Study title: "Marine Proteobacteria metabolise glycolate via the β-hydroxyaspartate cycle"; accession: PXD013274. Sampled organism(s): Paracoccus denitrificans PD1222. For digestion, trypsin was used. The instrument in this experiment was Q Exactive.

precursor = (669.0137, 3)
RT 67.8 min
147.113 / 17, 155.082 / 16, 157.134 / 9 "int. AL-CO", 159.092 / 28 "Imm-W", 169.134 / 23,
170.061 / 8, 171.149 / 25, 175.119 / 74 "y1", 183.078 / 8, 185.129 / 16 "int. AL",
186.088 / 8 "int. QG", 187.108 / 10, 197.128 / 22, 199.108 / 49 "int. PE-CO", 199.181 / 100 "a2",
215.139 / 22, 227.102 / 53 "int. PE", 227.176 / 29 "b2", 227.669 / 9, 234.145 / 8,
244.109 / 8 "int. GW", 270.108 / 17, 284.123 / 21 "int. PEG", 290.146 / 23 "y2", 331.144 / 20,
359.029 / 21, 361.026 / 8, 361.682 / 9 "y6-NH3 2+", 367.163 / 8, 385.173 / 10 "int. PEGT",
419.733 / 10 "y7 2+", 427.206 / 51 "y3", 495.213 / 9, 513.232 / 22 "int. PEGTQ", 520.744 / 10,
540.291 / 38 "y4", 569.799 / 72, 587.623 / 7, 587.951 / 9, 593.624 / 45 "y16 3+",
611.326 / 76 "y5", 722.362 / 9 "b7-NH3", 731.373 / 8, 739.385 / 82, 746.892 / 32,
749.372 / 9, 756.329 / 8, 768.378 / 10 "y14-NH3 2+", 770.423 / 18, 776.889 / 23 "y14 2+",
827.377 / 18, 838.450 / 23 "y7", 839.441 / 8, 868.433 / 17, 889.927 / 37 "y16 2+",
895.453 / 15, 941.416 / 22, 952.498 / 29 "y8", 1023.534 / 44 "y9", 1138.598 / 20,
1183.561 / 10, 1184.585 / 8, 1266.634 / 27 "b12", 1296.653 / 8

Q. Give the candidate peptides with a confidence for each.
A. LLPEGTQGWANVQALHDR
Reliability: very strong